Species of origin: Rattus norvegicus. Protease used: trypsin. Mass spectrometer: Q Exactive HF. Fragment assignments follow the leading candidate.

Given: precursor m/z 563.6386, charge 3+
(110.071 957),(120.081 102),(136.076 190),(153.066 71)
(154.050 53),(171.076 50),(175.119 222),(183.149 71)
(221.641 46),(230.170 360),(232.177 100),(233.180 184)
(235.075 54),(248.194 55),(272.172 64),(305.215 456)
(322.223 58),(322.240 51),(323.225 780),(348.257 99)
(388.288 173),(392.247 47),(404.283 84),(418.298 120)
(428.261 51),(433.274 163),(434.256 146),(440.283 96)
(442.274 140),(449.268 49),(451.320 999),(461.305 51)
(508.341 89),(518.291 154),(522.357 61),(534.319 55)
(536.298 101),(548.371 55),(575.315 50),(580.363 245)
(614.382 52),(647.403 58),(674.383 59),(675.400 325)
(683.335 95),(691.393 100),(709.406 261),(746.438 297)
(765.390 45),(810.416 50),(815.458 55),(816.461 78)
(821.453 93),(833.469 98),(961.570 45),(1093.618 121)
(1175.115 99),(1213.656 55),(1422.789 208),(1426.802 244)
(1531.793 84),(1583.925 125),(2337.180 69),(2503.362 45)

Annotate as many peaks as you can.
305.215 → cleaved tag
433.274 → b1
451.320 → y1
534.319 → a2
580.363 → y2
647.403 → a3
675.400 → b3
691.393 → y3-H2O
709.406 → y3
746.438 → b4
815.458 → b5-H2O
833.469 → b5

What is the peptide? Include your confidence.
[+304.2071]-QELASM[+15.9949]EEK[+304.2071] (99%)

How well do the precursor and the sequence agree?
m/z (calc) = 563.6389; error = -0.5 ppm.

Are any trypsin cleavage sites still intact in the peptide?
Missed cleavages: none.

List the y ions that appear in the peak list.
y1, y2 and y3.

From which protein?
Transmembrane and coiled-coil domain family 2 (Tmcc2, D3ZE26), residues 582 to 590 (shared; other genes: 1).